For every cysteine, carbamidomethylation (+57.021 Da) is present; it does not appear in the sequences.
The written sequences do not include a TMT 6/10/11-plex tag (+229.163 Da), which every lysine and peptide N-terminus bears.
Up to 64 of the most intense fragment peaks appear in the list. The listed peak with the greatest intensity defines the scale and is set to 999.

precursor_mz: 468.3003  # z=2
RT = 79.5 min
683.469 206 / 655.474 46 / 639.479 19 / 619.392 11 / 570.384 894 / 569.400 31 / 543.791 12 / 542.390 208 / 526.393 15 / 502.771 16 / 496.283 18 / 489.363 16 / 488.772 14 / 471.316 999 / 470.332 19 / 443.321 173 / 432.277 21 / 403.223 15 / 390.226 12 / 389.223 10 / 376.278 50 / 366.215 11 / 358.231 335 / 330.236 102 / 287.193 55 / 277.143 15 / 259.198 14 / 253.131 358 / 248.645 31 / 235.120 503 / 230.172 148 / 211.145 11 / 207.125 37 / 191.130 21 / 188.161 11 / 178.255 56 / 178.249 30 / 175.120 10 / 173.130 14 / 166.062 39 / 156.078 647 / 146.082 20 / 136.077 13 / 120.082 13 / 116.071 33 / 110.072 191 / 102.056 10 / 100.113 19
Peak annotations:
110.072 → Imm-H
156.078 → y1
211.145 → internal LP
230.172 → tag ion
235.120 → y2-H2O
253.131 → y2
259.198 → a1
287.193 → b1
330.236 → a2
358.231 → b2
366.215 → y3
443.321 → a3
471.316 → b3
542.390 → a4
570.384 → b4
655.474 → a5
683.469 → b5
Best hit: GALVLPH, probability 98%
Intensity explained: 88% | Bond coverage: 6 of 6 | From protein: Large ribosomal subunit protein uL1 (rplA, B8G1V1) | Residues: 61-67 | Measured neutral mass: 934.586 Da | Stretches of unproven order: none

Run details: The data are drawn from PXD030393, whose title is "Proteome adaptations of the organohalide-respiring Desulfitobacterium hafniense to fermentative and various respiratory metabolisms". Sample species: Desulfitobacterium hafniense DCB-2. Experimental condition: strain: DCB-2; material: cells; extract: OFF-Gel peptide fraction; fraction: 11. Protein cleavage by trypsin. Peptides were fragmented with HCD and the spectra were recorded on Orbitrap Fusion Lumos.